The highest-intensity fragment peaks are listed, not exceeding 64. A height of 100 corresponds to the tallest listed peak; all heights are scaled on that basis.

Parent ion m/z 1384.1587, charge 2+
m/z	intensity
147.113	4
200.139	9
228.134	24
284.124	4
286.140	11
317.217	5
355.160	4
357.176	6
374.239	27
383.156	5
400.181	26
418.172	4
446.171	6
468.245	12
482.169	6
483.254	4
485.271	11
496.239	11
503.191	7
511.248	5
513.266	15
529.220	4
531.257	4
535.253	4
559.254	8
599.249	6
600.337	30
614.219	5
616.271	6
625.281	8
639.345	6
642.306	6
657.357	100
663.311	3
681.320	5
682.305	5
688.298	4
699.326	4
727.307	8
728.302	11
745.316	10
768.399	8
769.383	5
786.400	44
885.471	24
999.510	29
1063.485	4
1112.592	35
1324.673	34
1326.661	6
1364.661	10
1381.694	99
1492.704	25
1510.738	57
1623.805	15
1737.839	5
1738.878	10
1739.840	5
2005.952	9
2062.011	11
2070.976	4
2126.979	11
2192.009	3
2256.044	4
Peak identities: 147.113 = y_1 +K, 317.217 = y_3 +GL, 374.239 = y_4 +G, 600.337 = y_6 +PE, 657.357 = y_7 +G, 786.400 = y_8 +E, 885.471 = y_9 +V, 999.510 = y_10 +N, 1112.592 = y_11 +L, 1324.673 = y_13 +PD, 1381.694 = y_14 +G, 1510.738 = y_15 +E, 1623.805 = y_16 +I, 1737.839 = y_17 +N, 286.140 = b_3 +GDI, 400.181 = b_4 +N, 513.266 = b_5 +I, 642.306 = b_6 +E, 699.326 = b_7 +G, 485.271 = y_5-H2O, 639.345 = y_7-H2O, 768.399 = y_8-H2O, 769.383 = y_8-NH3, 1364.661 = y_14-NH3, 1492.704 = y_15-H2O, 2062.011 = y_21-CH4SO, 383.156 = b_4-NH3, 496.239 = b_5-NH3, 625.281 = b_6-NH3, 681.320 = b_7-H2O, 682.305 = b_7-NH3, 200.139 = internal IN-CO, 228.134 = internal IN, 284.124 = internal EGP, 357.176 = internal NIE, 446.171 = internal PSM[+15.9949]N, 559.254 = internal PSM[+15.9949]NI, 688.298 = internal PSM[+15.9949]NIE
Plausible peptides:
- GDINIEGPSM[+15.9949]NIEGPDLNVEGPEGGLK: high
Elemental formula: C116H187N31O45S
Calculated monoisotopic mass: 2766.3018 Da
Measured neutral mass: 2766.303 Da

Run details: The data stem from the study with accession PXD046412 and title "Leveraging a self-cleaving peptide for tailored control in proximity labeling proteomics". Source organism: Homo sapiens. Experimental condition: material: cells; extract: streptavidin pull-down of biotinylated proteins. Proteolytic enzyme: trypsin. The experiment used Q Exactive HF as its mass spectrometer. Fragment m/z values are singly charged equivalents where a charge could be assigned, and as recorded otherwise.